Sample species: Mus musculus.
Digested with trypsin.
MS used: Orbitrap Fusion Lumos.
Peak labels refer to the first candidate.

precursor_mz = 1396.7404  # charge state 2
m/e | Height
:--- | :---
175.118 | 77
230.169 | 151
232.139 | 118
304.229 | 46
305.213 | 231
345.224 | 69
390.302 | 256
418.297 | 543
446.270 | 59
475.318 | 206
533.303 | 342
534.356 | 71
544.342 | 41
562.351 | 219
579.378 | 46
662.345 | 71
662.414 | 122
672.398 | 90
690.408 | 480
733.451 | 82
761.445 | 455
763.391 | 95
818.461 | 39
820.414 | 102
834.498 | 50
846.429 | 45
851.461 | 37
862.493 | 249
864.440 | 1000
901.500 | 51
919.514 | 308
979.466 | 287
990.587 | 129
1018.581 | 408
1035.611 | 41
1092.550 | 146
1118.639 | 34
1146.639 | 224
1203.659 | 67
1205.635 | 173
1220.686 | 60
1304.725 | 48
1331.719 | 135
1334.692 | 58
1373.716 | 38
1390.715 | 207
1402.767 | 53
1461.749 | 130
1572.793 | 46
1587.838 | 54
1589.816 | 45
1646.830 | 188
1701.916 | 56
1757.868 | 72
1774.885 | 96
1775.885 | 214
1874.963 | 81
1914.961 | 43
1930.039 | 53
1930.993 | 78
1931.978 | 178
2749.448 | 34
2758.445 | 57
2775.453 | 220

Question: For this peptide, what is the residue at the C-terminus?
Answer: The residue is arginine (R).

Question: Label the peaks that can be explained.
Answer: 175.118 [y_1 +R]; 232.139 [y_2 +G]; 345.224 [y_3 +L]; 446.270 [y_4 +T]; 533.303 [y_5 +S]; 662.345 [y_6 +E]; 763.391 [y_7 +T]; 864.440 [y_8 +T]; 979.466 [y_9 +D]; 1092.550 [y_10 +L]; 1205.635 [y_11 +L]; 1390.715 [y_13 +GQ]; 1461.749 [y_14 +A]; 1589.816 [y_15 +Q]; 1646.830 [y_16 +G]; 1774.885 [y_17 +Q]; 1930.993 [y_19 +GV]; 418.297 [b_1 +[TMTpro]-L]; 475.318 [b_2 +G]; 562.351 [b_3 +S]; 690.408 [b_4 +Q]; 761.445 [b_5 +A]; 862.493 [b_6 +T]; 919.514 [b_7 +G]; 1018.581 [b_8 +V]; 1146.639 [b_9 +Q]; 1203.659 [b_10 +G]; 1331.719 [b_11 +Q]; 1402.767 [b_12 +A]; 1587.838 [b_14 +GQ]; 846.429 [y_8-H2O]; 1572.793 [y_15-NH3]; 1757.868 [y_17-NH3]; 544.342 [b_3-H2O]; 672.398 [b_4-H2O]; 901.500 [b_7-H2O]; 390.302 [a_1]; 534.356 [a_3]; 662.414 [a_4]; 733.451 [a_5]; 834.498 [a_6]; 990.587 [a_8]; 1118.639 [a_9]; 305.213 [tag ion]

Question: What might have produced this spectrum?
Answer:
* [TMTpro]-LGSQATGVQGQAGQLLDTTESTLGR (confidence 99%)

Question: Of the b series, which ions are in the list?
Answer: b1, b2, b3, b4, b5, b6, b7, b8, b9, b10, b11, b12 and b14.

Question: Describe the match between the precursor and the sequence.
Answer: That is an error of +0.9 ppm, since the calculated m/z is 1396.7391.

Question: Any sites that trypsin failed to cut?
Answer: Count: 0.

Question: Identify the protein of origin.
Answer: Laminin subunit alpha-5 (Lama5, Q61001), residues 2252 to 2276.